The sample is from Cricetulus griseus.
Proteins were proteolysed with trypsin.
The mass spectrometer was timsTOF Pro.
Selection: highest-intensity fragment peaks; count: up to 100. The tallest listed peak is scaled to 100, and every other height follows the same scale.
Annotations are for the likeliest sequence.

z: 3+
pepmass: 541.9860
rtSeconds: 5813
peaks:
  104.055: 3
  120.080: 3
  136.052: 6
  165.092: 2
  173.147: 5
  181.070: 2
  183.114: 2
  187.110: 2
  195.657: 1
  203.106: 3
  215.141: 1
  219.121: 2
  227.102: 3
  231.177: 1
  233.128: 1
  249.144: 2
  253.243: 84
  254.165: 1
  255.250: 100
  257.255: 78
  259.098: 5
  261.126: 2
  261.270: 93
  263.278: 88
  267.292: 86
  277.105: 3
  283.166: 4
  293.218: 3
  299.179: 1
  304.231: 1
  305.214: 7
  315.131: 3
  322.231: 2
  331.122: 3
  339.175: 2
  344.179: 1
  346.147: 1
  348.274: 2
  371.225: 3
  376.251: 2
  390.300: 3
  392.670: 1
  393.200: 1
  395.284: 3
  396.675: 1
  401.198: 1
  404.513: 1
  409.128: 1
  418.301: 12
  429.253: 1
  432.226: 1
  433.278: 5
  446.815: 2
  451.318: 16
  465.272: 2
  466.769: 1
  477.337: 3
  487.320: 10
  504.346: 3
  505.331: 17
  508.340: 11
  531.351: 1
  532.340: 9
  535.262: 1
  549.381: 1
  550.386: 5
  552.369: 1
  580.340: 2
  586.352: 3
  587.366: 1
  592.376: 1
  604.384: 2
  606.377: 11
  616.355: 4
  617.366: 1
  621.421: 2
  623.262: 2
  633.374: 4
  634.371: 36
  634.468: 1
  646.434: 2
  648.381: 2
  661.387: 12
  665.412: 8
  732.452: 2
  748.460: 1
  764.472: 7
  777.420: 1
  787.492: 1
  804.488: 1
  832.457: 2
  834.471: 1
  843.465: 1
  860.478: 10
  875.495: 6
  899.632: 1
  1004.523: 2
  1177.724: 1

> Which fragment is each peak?
| m/z | ion |
|---|---|
| 451.318 | y1 +K(tmtpro) |
| 550.386 | y2 +V |
| 665.412 | y3 +D |
| 764.472 | y4 +V |
| 418.301 | b1 +(tmtpro)-I |
| 505.331 | b2 +S |
| 634.371 | b3 +E |
| 860.478 | b5 +PE |
| 648.381 | y3-NH3 |
| 487.320 | b2-H2O |
| 616.355 | b3-H2O |
| 390.300 | a1 |
| 477.337 | a2 |
| 606.377 | a3 |
| 305.214 | tag ion |

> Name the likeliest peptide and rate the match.
#1 (tmtpro)-ISEPEVDVK(tmtpro): 99%